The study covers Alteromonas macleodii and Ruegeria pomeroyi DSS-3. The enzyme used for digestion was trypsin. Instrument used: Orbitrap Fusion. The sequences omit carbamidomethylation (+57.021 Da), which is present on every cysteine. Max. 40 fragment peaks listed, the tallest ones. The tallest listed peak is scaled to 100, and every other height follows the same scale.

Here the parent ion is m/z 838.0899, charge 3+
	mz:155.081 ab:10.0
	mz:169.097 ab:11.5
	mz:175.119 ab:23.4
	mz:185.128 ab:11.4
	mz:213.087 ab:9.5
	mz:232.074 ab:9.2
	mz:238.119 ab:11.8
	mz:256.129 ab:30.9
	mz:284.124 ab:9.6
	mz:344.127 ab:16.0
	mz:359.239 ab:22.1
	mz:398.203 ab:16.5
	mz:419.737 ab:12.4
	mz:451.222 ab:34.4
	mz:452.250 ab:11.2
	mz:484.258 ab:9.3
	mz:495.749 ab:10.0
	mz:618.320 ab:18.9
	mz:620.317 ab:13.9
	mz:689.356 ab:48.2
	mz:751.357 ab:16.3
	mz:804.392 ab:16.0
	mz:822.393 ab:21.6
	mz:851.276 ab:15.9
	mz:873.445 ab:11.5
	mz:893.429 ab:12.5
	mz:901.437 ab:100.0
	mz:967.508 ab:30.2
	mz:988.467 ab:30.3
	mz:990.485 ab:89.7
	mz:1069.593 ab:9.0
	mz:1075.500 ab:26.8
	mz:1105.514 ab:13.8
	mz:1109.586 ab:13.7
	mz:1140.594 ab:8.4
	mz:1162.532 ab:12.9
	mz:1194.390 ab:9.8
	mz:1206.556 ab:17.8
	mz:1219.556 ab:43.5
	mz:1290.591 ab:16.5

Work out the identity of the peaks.
175.119 is y1, 359.239 is y3, 618.320 is y6, 689.356 is y7, 804.392 is y8, 901.437 is y9, 451.222 is y9++, 988.467 is y10, 1075.500 is y11, 1162.532 is y12, 1219.556 is y13, 1290.591 is y14, 398.203 is b5, 1109.586 is b12, 155.081 is PG internal, 169.097 is AP internal, 185.128 is LA internal, 213.087 is PD internal, 238.119 is PGT-H2O internal, 256.129 is PGT internal, 284.124 is PDA internal, 452.250 is PGTPV internal

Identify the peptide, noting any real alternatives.
* AAPGTPVTTLAELAGSSSPDAGSDALR (very high)

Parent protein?
Fumarylacetoacetase-like C-terminal domain-containing protein (SPO2419, Q5LQR9, Ruegeria pomeroyi), residues 60 to 86.

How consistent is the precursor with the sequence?
theoretical_mz=838.0890; error=+1.0 ppm.

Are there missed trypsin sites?
Zero missed sites.

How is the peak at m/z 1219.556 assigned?
m/z 1219.556 is labelled y13, which refers to the last 13 residues (GSSSPDAGSDALR), charge 1+.